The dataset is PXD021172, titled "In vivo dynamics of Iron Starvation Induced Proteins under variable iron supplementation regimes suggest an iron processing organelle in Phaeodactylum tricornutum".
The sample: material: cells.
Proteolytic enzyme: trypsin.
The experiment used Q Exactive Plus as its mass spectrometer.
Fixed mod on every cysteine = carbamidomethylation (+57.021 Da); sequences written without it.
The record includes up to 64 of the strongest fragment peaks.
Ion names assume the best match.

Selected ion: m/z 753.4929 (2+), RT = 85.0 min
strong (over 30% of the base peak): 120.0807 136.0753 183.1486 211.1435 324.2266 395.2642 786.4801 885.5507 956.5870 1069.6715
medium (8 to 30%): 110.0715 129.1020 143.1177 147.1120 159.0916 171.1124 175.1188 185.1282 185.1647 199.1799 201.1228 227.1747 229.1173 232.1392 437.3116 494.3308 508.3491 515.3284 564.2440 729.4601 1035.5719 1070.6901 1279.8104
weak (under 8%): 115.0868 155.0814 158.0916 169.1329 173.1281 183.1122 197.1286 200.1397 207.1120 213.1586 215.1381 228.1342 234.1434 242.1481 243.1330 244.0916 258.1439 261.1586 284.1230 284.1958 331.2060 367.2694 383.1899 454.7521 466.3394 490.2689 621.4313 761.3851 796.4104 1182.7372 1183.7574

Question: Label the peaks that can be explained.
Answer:
175.1188 → y1
232.1392 → y2
331.2060 → y3
515.3284 → y5
729.4601 → y7
786.4801 → y8
885.5507 → y9
956.5870 → y10
1069.6715 → y11
1279.8104 → y13
227.1747 → b2
324.2266 → b3
437.3116 → b4
621.4313 → b6
158.0916 → y1-NH3
199.1799 → a2
143.1177 → int AV-CO
171.1124 → int AV
183.1486 → int LP-CO
185.1282 → int LA
185.1647 → int LV-CO
197.1286 → int TI-H2O
211.1435 → int LP
213.1586 → int LV
215.1381 → int TI
228.1342 → int AVG
258.1439 → int VGT
284.1958 → int LAV
395.2642 → int PLLA
494.3308 → int PLLAV

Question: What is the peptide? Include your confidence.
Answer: {"ILPLLAVGTIALVGR": "99%"}

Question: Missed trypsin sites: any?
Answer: No site was missed.